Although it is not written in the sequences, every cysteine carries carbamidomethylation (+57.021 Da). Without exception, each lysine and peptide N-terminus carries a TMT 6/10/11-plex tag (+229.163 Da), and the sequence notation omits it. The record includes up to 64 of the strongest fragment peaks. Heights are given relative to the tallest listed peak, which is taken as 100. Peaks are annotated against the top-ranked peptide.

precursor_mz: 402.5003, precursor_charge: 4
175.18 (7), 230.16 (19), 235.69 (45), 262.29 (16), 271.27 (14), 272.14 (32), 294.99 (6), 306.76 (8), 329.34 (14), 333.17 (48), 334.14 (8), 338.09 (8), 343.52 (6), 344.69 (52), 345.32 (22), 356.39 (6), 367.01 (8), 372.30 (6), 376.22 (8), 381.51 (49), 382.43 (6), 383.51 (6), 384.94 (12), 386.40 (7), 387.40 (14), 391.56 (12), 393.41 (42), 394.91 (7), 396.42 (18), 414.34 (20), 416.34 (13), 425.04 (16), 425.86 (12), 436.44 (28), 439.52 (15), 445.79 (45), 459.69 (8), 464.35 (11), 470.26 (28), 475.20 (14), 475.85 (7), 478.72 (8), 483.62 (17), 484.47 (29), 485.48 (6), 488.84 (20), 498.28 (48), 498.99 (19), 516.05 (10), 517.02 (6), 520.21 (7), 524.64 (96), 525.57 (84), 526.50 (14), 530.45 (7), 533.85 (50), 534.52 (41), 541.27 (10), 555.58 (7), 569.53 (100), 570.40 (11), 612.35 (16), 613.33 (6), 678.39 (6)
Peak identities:
y1 175.18
y3 333.17
y4 470.26
y4++ 235.69
y5 541.27
y5++ 271.27
y6 612.35
y6++ 306.76
b2++ 344.69
b3++ 393.41
b5++ 498.28
b6++ 533.85
b7++ 569.53
y2 or y5-H2O++ 262.29
y6 isotope 613.33
Peptide: TKPPIAAHASR [99%]
PTMs: only the fixed ones; Theoretical neutral mass: 1605.9721 Da; Share of listed intensity explained: 37%; Cleavages seen: 7 of 10; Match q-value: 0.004; From protein: E3 SUMO-protein ligase RanBP2 (RANBP2, P49792); Organism: Homo sapiens; Cleavage: one end was not made by the enzyme; Order not fixed by the main ion series: T1-K2, P4-I5, A9-S10

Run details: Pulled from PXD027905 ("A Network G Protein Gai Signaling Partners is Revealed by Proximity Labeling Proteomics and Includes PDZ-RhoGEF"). The sample was sourced from Homo sapiens. Enzymatic digestion was performed using trypsin. The measurements used Orbitrap Fusion as the mass spectrometer and CID for fragmentation. The fragment scans are low resolution (about ±0.5 m/z).